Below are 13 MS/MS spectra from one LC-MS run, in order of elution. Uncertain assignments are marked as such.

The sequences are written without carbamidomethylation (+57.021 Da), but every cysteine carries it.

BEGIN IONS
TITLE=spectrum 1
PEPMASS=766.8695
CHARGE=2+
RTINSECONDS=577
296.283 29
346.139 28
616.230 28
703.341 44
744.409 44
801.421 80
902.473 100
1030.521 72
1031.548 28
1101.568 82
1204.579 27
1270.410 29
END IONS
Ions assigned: 744.409 -> y7; 801.421 -> y8; 902.473 -> y9; 1030.521 -> y10; 1101.568 -> y11
Call: SSEGAAQTGPQGTVSR
ID confidence: very likely

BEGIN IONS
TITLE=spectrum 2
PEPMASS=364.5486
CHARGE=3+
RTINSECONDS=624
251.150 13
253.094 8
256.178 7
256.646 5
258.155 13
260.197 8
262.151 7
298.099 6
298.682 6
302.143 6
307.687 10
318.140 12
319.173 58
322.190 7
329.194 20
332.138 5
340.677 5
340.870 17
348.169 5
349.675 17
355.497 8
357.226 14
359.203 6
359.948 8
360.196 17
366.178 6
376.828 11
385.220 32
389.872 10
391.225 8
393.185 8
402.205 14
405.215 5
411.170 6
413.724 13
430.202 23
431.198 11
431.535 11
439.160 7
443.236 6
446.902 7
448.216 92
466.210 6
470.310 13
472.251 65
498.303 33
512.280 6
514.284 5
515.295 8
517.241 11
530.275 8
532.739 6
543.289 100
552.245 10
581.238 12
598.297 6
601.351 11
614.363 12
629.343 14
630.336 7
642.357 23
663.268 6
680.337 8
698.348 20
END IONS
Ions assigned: 322.190 -> y2; 515.295 -> b5; 258.155 -> b5++; 329.194 -> b7++
Call: ISARSAAIFR
ID confidence: likely
Probably mixed in: SRLDAVEGSR [z=3] - 262.151 -> y2; 319.173 -> y3; 357.226 -> b3; 448.216 -> y4; 472.251 -> b4; 543.289 -> b5; 642.357 -> b6

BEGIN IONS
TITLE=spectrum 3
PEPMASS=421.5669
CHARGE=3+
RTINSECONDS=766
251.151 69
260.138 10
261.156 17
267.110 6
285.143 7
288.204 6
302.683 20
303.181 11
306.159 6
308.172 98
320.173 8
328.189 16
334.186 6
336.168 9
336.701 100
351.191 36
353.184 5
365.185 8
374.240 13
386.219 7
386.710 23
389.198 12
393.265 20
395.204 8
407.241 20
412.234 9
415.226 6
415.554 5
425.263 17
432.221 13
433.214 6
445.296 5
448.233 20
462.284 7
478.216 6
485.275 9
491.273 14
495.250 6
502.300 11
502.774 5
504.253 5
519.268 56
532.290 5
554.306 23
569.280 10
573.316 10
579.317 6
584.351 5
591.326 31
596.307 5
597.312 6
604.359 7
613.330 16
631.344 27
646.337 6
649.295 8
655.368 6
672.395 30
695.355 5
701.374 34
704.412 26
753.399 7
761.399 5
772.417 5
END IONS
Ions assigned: 261.156 -> y2; 374.240 -> y3; 502.300 -> y4; 631.344 -> y5; 320.173 -> b2; 448.233 -> b3; 519.268 -> b4; 260.138 -> b4++; 761.399 -> b6; 485.275 -> y4-NH3; 613.330 -> y5-H2O; 491.273 -> a4
Call: YRQAIEQLNK
ID confidence: near certain
Probably mixed in: AAFEHLR [z=2] - 288.204 -> y2; 425.263 -> y3; 554.306 -> y4; 701.374 -> y5; 772.417 -> y6

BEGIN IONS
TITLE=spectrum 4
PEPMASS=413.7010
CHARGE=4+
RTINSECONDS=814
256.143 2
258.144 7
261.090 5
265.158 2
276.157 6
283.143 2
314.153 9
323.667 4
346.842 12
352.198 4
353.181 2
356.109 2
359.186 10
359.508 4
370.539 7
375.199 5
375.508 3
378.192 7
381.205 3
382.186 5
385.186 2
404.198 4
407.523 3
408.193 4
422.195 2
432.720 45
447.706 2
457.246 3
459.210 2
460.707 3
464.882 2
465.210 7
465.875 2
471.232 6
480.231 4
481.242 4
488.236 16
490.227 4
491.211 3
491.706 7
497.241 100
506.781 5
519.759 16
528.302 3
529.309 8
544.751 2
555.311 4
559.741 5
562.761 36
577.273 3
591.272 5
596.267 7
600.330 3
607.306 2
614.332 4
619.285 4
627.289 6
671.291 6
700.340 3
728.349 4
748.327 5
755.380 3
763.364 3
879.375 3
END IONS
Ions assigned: 276.157 -> y2; 755.380 -> y6; 378.192 -> y6++; 471.232 -> y7++; 519.759 -> y8++; 346.842 -> y8+++; 577.273 -> y9++; 385.186 -> y9+++; 258.144 -> y2-H2O; 352.198 -> b3-H2O; 353.181 -> b3-NH3; 481.242 -> b4-H2O; 596.267 -> b5-H2O
Call: QIQEDPWHRADEK
ID confidence: very likely

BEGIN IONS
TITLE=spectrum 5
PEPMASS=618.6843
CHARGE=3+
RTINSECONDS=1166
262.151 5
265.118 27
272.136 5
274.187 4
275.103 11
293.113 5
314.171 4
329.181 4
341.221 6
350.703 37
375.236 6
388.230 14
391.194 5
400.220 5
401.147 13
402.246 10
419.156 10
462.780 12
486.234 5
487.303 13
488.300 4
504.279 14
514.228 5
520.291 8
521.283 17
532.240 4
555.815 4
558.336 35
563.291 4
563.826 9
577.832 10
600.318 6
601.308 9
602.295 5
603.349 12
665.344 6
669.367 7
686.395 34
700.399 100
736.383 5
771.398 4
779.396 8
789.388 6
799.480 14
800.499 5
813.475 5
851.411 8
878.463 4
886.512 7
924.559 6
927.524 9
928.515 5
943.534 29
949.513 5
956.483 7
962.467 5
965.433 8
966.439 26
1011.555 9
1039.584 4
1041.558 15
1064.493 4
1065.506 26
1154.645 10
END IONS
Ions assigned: 375.236 -> y3; 504.279 -> y4; 603.349 -> y5; 700.399 -> y6; 350.703 -> y6++; 927.524 -> b8; 1041.558 -> b9; 521.283 -> b9++; 1154.645 -> b10; 577.832 -> b10++
Call: IKKVEEEANLPVESLR
ID confidence: very likely

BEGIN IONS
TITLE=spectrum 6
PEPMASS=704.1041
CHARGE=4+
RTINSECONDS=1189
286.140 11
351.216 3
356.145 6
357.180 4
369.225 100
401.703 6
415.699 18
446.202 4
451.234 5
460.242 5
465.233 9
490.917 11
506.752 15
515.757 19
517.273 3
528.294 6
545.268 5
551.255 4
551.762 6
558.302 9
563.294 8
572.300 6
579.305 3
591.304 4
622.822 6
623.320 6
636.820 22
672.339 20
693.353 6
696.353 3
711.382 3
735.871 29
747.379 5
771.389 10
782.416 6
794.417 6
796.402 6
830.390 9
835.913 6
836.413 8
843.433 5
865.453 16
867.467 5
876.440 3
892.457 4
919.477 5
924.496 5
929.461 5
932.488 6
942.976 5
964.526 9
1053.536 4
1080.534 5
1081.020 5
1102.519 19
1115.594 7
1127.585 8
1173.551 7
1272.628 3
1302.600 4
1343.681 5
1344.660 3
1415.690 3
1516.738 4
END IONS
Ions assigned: 369.225 -> y3; 711.382 -> y6; 782.416 -> y7; 919.477 -> y8; 460.242 -> y8++; 1115.594 -> y10; 558.302 -> y10++; 622.822 -> y11++; 735.871 -> y13++; 490.917 -> y13+++; 771.389 -> y14++; 835.913 -> y15++; 892.457 -> y16++; 942.976 -> y17++; 843.433 -> y24+++; 286.140 -> b3; 357.180 -> b4; 830.390 -> b9; 415.699 -> b9++; 929.461 -> b10; 465.233 -> b10++; 515.757 -> b11++; 572.300 -> b12++; 1272.628 -> b13; 636.820 -> b13++; 1343.681 -> b14; 672.339 -> b14++; 351.216 -> y3-H2O; 451.234 -> y8-H2O++; 506.752 -> b11-H2O++; 563.294 -> b12-H2O++; 356.145 -> int(PEE); 623.320 -> y11++ iso1; 836.413 -> y15++ iso1
Call: DAVAAHGAHVTLEAPEEPVHAQVDPPR
ID confidence: near certain

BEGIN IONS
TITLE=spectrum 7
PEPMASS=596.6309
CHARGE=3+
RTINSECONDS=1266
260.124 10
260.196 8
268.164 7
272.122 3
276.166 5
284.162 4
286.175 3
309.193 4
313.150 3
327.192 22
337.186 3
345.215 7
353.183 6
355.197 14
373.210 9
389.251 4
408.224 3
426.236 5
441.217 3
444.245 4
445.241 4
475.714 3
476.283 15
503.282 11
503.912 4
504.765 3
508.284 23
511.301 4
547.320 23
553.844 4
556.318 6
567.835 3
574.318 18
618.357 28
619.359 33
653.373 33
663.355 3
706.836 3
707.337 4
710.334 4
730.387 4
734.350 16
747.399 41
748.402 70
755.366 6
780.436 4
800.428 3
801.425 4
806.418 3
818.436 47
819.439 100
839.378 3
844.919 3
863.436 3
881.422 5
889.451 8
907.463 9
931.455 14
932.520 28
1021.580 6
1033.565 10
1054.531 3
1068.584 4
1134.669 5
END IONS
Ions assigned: 260.196 -> y2; 503.282 -> y5; 574.318 -> y6; 734.350 -> y7; 881.422 -> y8; 441.217 -> y8++; 710.334 -> y14++; 844.919 -> y17++; 806.418 -> b9; 907.463 -> b10; 1054.531 -> b11; 707.337 -> b15++; 556.318 -> y6-H2O; 889.451 -> b10-H2O
Call: VGVLHGEGGTFCAGADLK
ID confidence: very likely
Probably mixed in: ASTLAEAASLTR [z=2] - 260.124 -> b3; 276.166 -> y2; 373.210 -> b4; 389.251 -> y3; 444.245 -> b5; 476.283 -> y4; 547.320 -> y5; 618.357 -> y6; 747.399 -> y7; 818.436 -> y8

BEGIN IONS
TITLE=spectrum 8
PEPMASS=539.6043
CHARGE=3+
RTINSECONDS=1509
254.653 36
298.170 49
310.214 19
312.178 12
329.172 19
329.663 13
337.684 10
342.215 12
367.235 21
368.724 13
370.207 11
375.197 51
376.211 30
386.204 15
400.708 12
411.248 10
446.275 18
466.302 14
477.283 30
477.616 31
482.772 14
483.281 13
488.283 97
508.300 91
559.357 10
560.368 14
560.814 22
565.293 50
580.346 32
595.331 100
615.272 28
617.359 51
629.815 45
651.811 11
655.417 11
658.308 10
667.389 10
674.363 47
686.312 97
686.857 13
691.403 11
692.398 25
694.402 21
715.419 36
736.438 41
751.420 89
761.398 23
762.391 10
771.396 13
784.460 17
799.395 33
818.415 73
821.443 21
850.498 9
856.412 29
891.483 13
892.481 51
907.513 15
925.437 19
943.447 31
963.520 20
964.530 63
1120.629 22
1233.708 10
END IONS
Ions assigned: 375.197 -> y3; 488.283 -> y4; 674.363 -> y5; 337.684 -> y5++; 761.398 -> y6; 818.415 -> y7; 615.272 -> b5; 686.312 -> b6; 799.395 -> b7; 856.412 -> b8; 943.447 -> b9; 329.172 -> y5-NH3++; 400.708 -> y7-H2O++; 925.437 -> b9-H2O; 771.396 -> a7
Call: AEREEALGSWLEAR
ID confidence: near certain
Probably mixed in: SVPVIGVGGVGVSPVHR [z=3] - 312.178 -> y2; 411.248 -> y3; 508.300 -> y4; 595.331 -> y5; 694.402 -> y6; 751.420 -> y7; 907.513 -> y9; 964.530 -> y10; 1120.629 -> y12; 1233.708 -> y13

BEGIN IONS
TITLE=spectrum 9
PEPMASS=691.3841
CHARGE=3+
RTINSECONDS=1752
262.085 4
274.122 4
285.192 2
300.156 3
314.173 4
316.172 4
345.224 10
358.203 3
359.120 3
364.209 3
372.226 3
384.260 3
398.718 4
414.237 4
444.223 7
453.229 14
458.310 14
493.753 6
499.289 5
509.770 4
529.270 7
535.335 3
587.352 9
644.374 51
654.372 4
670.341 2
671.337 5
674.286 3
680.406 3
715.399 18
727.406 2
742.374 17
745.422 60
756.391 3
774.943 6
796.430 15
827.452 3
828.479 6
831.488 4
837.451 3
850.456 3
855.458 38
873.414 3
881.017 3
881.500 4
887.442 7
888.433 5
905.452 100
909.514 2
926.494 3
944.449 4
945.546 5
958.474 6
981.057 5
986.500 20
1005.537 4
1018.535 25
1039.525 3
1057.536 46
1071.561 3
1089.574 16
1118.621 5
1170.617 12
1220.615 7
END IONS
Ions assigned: 372.226 -> y3; 654.372 -> b13-NH3++
Call: VKVEGVAVEQALTQFTPQK
ID confidence: toss-up
Probably mixed in: GKVVDGDAIMAICTGELVAR [z=3] - 285.192 -> b3; 345.224 -> y3; 384.260 -> b4; 458.310 -> y4; 499.289 -> b5; 587.352 -> y5; 644.374 -> y6; 671.337 -> b7; 742.374 -> b8; 745.422 -> y7; 855.458 -> b9; 905.452 -> y8; 986.500 -> b10; 1018.535 -> y9; 1057.536 -> b11; 1089.574 -> y10; 1170.617 -> b12; 1220.615 -> y11

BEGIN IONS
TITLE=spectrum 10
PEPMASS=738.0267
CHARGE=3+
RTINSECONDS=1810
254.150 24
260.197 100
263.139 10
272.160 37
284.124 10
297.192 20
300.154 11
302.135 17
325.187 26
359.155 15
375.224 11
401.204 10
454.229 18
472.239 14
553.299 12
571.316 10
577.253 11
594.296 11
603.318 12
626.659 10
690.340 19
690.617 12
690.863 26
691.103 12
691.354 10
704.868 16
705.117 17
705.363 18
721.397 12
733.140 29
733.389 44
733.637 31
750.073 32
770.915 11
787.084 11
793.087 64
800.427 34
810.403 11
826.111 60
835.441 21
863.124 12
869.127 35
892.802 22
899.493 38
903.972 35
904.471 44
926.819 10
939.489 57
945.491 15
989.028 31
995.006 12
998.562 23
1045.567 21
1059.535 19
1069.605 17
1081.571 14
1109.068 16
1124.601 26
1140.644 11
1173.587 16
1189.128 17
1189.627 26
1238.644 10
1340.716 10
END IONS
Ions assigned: 577.253 -> y4; 690.340 -> y5; 594.296 -> y10++; 263.139 -> b2
Call: VYIFENATSPTGELLCNQR
ID confidence: toss-up
Probably mixed in: LGTAEVESALVAHETVAEAAVVGRPDDLK [z=4] - 260.197 -> y2; 272.160 -> b3; 375.224 -> y3; 472.239 -> b5; 800.427 -> y7; 899.493 -> y8; 998.562 -> y9; 1069.605 -> y10; 1140.644 -> y11; 1340.716 -> y13

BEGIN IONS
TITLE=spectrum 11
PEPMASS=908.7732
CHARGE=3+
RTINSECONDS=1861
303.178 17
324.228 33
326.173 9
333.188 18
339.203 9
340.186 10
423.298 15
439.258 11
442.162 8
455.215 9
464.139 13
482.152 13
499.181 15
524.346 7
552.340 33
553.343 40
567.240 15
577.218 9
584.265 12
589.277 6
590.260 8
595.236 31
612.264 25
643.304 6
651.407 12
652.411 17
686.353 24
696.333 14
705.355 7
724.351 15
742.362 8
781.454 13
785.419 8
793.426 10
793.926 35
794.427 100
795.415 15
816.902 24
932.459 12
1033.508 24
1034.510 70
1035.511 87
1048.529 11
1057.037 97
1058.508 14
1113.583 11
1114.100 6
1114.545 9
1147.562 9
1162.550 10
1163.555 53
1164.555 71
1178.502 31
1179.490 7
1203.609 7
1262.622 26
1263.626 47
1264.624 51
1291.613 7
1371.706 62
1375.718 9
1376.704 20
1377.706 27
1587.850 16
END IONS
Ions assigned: 333.188 -> y3; 696.333 -> y6; 795.415 -> y7; 932.459 -> y8; 1203.609 -> y11; 1371.706 -> y13; 686.353 -> y13++; 1057.037 -> y20++; 1113.583 -> y21++; 499.181 -> b5; 612.264 -> b6; 1048.529 -> y20-NH3++; 482.152 -> b5-NH3; 595.236 -> b6-NH3; 584.265 -> a6; 324.228 -> int(IPL); 326.173 -> int(DIP); 340.186 -> int(PLE); 439.258 -> int(DIPL); 455.215 -> int(PLED)
Call: GPDNDIPLEDTSVPASALHVTFDGTR
ID confidence: very likely

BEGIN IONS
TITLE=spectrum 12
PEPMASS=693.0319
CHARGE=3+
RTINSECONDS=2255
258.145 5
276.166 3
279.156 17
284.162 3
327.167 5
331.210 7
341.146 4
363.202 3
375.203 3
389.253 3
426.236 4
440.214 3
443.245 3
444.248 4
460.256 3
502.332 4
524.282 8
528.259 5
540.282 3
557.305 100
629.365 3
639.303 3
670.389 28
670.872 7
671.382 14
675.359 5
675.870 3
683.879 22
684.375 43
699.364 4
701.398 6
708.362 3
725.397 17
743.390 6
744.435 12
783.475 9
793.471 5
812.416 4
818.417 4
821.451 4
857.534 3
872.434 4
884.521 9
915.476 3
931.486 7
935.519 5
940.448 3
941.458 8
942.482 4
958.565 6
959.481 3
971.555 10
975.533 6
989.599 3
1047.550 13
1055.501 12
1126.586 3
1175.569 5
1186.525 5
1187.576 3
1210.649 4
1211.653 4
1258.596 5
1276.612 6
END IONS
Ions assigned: 331.210 -> y3; 460.256 -> y4; 557.305 -> y5; 279.156 -> y5++; 670.389 -> y6; 783.475 -> y7; 884.521 -> y8; 971.555 -> y9; 258.145 -> b3; 444.248 -> b5; 743.390 -> b8; 872.434 -> b9; 540.282 -> y5-NH3; 327.167 -> b4-H2O; 426.236 -> b5-H2O; 941.458 -> b10-H2O; 1175.569 -> b12-H2O; 1276.612 -> b13-H2O
Call: TGVSVEGIESFSTLIPEGVR
ID confidence: near certain

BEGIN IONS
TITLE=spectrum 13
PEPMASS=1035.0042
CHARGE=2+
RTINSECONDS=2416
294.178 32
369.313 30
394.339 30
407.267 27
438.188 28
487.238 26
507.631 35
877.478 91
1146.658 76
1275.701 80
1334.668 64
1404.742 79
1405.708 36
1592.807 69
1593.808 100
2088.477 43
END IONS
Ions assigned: 294.178 -> y2; 407.267 -> y3; 877.478 -> y7; 1146.658 -> y10; 1275.701 -> y11; 1404.742 -> y12; 1592.807 -> y14; 1593.808 -> y14 iso1
Call: GFSGQGMEEIGVNLQDLFK
ID confidence: very likely

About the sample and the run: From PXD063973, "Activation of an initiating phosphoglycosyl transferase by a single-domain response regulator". The material is from Myxococcus xanthus DK 1622. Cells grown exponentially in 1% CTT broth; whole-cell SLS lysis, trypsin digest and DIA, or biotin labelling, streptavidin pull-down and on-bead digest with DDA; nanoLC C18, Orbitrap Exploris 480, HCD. The protease here was trypsin. Acquired on Orbitrap Exploris 480 with HCD.